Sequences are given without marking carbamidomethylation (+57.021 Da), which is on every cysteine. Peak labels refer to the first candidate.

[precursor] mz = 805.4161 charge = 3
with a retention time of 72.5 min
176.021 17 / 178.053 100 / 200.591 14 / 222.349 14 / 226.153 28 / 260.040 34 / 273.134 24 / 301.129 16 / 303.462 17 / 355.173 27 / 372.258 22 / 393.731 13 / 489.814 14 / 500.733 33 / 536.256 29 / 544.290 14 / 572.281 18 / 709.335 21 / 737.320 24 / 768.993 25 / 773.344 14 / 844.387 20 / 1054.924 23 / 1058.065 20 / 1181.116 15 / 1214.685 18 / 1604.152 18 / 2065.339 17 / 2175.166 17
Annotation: 372.258 is y3 +PKK; 1214.685 is y11; 301.129 is b2 +HY; 572.281 is b5 +SAL; 709.335 is b6 +H; 355.173 is b6++; 500.733 is b8++ +YQ; 536.256 is b9++ +A; 737.320 is b13++; 844.387 is b15++ +LT; 273.134 is a2
Sequences that fit:
  HYSALHYQAEGTDLTIELPKK (0.90)
Calculated monoisotopic mass: 2413.2278 Da; Explained intensity: 38%; Cleavages seen: 9 of 20; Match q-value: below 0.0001; Species: Bacillus atrophaeus; Residues whose order the peaks leave open: H1-Y2, S3-L5, Y7-Q8, G11-D13, L14-T15, I16-L18, P19-K21

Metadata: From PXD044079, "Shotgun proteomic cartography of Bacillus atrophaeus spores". Source organism: Bacillus atrophaeus ATCC 9372. Experimental condition: strain: ATCC 9372; material: spores; extract: SDS-PAGE single band, trypsin digest. The sample was digested using trypsin. Which instrument? Q Exactive HF.